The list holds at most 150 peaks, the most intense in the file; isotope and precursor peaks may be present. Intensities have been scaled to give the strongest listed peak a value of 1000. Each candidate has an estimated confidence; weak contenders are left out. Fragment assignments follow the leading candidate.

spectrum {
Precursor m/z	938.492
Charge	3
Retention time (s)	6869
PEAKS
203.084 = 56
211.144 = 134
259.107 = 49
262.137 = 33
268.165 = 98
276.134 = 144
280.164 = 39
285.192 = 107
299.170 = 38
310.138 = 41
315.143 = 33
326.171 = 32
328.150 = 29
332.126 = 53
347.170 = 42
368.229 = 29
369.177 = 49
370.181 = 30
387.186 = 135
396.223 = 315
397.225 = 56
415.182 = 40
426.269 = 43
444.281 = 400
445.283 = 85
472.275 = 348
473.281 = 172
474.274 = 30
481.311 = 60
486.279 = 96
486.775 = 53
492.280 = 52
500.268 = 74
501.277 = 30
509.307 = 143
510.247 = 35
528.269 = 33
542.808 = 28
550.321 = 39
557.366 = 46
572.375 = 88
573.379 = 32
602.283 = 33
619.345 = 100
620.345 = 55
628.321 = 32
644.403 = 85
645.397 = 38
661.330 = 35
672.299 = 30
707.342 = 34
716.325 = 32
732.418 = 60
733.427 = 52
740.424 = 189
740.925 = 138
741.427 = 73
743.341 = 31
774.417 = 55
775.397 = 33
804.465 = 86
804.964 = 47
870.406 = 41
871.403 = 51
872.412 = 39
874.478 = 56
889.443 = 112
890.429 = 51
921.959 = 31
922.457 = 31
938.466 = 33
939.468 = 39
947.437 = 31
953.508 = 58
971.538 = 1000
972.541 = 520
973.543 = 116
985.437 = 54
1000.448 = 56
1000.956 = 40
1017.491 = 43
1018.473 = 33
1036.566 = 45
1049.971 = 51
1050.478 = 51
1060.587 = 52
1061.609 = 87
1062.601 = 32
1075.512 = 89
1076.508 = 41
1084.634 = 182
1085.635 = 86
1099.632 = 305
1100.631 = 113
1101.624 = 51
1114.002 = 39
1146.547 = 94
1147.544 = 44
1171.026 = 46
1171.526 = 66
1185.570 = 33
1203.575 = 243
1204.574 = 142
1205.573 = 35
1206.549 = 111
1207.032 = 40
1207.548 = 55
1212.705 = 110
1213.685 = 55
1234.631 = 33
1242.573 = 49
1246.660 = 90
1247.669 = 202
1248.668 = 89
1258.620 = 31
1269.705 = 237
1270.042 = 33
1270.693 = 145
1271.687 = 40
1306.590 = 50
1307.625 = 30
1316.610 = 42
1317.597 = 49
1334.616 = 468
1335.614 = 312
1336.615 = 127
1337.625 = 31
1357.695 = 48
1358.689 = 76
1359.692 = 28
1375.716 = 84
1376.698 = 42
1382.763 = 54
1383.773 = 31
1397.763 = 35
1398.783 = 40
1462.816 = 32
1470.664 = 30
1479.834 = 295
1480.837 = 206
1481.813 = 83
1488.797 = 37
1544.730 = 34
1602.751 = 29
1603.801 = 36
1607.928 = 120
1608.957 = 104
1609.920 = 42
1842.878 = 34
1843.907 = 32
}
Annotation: y(4)+ 444.281, y(5)+ 557.366, y(6)+ 644.403, y(8)+ 874.478, y(9)+ 971.538, y(9)++ 486.279, y(10)+ 1084.634, y(10)++ 542.808, y(11)+ 1212.705, y(12)+ 1269.705, y(13)+ 1382.763, y(14)+ 1479.834, y(14)++ 740.424, b(6)+ 661.330, b(7)+ 774.417, b(8)+ 889.443, b(9)+ 1075.512, b(10)+ 1146.547, b(11)+ 1203.575, b(11)++ 602.283, b(12)+ 1334.616, b(13)++ 716.325, b(14)+ 1544.730, b(17)++ 921.959, y(4)-H2O+ 426.269, y(14)-NH3+ 1462.816, b(11)-H2O+ 1185.570, b(12)-H2O+ 1316.610, b(12)-NH3+ 1317.597, b(13)-H2O++ 707.342, int. PL 211.144, int. PLG 268.165, int. FQ 276.134, int. LGQ 299.170, int. PTE-H2O 310.138, int. WAG 315.143, int. PTE 328.150, int. FQA 347.170, int. PLGQ 396.223, int. GELD 415.182, int. PLGQL 509.307, int. PTESL 528.269, int. PLGQ isotope 397.225, y(4)+ isotope 445.283, y(14)++ isotope 740.925, y(14)++ 2nd isotope 741.427, b(17)++ isotope 922.457, y(9)+ isotope 972.541, y(9)+ 2nd isotope 973.543, b(9)+ isotope 1076.508, y(10)+ isotope 1085.635, b(10)+ isotope 1147.544, b(11)+ isotope 1204.574, b(11)+ 2nd isotope 1205.573, b(12)+ isotope 1335.614, b(12)+ 2nd isotope 1336.615, b(12)+ 3rd isotope 1337.625, y(13)+ isotope 1383.773, y(14)+ isotope 1480.837
Candidate sequences:
* KFQAGELDWAGMPLGQLPTESLPSLK (confidence 99%)
Modifications: none | Formula: C128H201N31O38S | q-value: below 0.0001 | Protein: Oligopeptide ABC transporter (Binding lipoprotein) (BATR1942_03350, A0ABM5LUU7) | Residues: 262-287 | Species: Bacillus atrophaeus | Neutral mass: 2812.454 Da

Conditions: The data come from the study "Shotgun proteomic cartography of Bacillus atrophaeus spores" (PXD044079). Sample: Bacillus atrophaeus ATCC 9372. Sample conditions: strain: ATCC 9372; material: spores; extract: SDS-PAGE single band, trypsin digest. Digestion enzyme: trypsin. Measured on Q Exactive HF.